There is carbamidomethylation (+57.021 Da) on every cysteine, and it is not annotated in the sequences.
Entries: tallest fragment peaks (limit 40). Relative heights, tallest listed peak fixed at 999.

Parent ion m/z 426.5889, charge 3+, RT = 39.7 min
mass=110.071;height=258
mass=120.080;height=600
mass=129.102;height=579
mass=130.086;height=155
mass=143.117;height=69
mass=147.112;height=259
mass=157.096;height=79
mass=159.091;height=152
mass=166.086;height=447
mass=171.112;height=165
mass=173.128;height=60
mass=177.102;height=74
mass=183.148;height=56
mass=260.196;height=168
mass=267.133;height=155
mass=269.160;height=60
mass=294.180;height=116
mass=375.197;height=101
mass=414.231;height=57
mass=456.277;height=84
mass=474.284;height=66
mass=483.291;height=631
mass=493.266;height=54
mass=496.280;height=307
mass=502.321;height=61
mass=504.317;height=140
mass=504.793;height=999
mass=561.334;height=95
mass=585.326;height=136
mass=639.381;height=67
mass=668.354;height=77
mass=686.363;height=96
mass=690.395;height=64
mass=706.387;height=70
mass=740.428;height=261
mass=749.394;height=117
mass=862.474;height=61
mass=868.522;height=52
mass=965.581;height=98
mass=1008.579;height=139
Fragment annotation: {"110.071": "Imm-H", "129.102": "y1-H2O", "130.086": "y1-NH3", "143.117": "a2", "147.112": "y1", "157.096": "int(GV)", "171.112": "b2", "260.196": "y2", "269.160": "int(PK(carb))", "496.280": "y8-NH3^2", "502.321": "y4", "504.793": "y8^2", "639.381": "b6", "740.428": "y6", "749.394": "int(PK(carb)THLE)", "1008.579": "y8"}
Rank 1: LGVPK(carb)THLELK
Confidence: 45%
Alternative assignments: (carb)-LGVPKTHLELK (35%)
Too few site-determining ions to place the modification firmly.

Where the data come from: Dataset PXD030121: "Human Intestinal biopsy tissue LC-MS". The sample was obtained from Homo sapiens. Experimental condition: material: colon biopsy tissue; clinical group: severe ulcerative colitis; treatment: none (no infliximab history). Peptides were produced with trypsin as the protease. Instrument: Orbitrap Exploris 480 (fragmentation by HCD).